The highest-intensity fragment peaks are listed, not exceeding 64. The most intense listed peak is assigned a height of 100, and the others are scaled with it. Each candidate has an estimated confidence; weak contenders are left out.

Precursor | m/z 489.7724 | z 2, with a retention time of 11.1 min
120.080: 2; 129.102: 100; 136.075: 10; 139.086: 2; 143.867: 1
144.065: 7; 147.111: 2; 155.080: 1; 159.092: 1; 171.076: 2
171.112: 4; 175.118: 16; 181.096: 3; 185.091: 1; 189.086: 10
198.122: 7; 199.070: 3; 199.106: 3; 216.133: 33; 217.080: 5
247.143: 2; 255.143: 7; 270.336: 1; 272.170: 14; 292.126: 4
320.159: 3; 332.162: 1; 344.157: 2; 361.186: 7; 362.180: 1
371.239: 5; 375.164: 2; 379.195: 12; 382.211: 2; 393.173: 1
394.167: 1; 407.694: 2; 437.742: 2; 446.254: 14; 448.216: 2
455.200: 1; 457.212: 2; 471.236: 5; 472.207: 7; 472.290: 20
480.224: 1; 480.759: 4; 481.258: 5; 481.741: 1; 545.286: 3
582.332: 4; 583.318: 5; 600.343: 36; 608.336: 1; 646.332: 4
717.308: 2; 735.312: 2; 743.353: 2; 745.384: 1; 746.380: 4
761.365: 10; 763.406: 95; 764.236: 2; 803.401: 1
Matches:
* SKYQTVPR	99%
Mods: none
Precursor error: +0.8 ppm
Intensity explained: 59%
Bonds covered: 7 of 7
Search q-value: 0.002
Organism: Caenorhabditis elegans
Observed mass: 977.530 Da
Peak assignments:
120.080: 2 <?>; 129.102: 100 <?>; 136.075: 10 <imm. Y>; 139.086: 2 <?>; 143.867: 1 <?>
144.065: 7 <?>; 147.111: 2 <?>; 155.080: 1 <?>; 159.092: 1 <?>; 171.076: 2 <?>
171.112: 4 <?>; 175.118: 16 <y1>; 181.096: 3 <?>; 185.091: 1 <?>; 189.086: 10 <?>
198.122: 7 <b2-H2O>; 199.070: 3 <?>; 199.106: 3 <b2-NH3>; 216.133: 33 <b2>; 217.080: 5 <?>
247.143: 2 <?>; 255.143: 7 <y2-NH3>; 270.336: 1 <?>; 272.170: 14 <y2>; 292.126: 4 <internal-YQ>
320.159: 3 <?>; 332.162: 1 <?>; 344.157: 2 <?>; 361.186: 7 <b3-H2O>; 362.180: 1 <?>
371.239: 5 <y3>; 375.164: 2 <internal-YQT-H2O>; 379.195: 12 <b3>; 382.211: 2 <y6^2>; 393.173: 1 <internal-YQT>
394.167: 1 <?>; 407.694: 2 <?>; 437.742: 2 <y7-NH3^2>; 446.254: 14 <y7^2>; 448.216: 2 <?>
455.200: 1 <?>; 457.212: 2 <?>; 471.236: 5 <?>; 472.207: 7 <?>; 472.290: 20 <y4>
480.224: 1 <?>; 480.759: 4 <?>; 481.258: 5 <p-NH3^2>; 481.741: 1 <?>; 545.286: 3 <?>
582.332: 4 <y5-H2O>; 583.318: 5 <y5-NH3>; 600.343: 36 <y5>; 608.336: 1 <?>; 646.332: 4 <?>
717.308: 2 <?>; 735.312: 2 <?>; 743.353: 2 <?>; 745.384: 1 <?>; 746.380: 4 <y6-NH3>
761.365: 10 <?>; 763.406: 95 <y6>; 764.236: 2 <?>; 803.401: 1 <?>

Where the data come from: The sample was obtained from Caenorhabditis elegans. The sample: material: embryos; treatment: heat stress (26 °C); extract: GFP-Trap immunoprecipitation. Cleavage enzyme: trypsin. Acquired on Orbitrap Exploris 480 with HCD.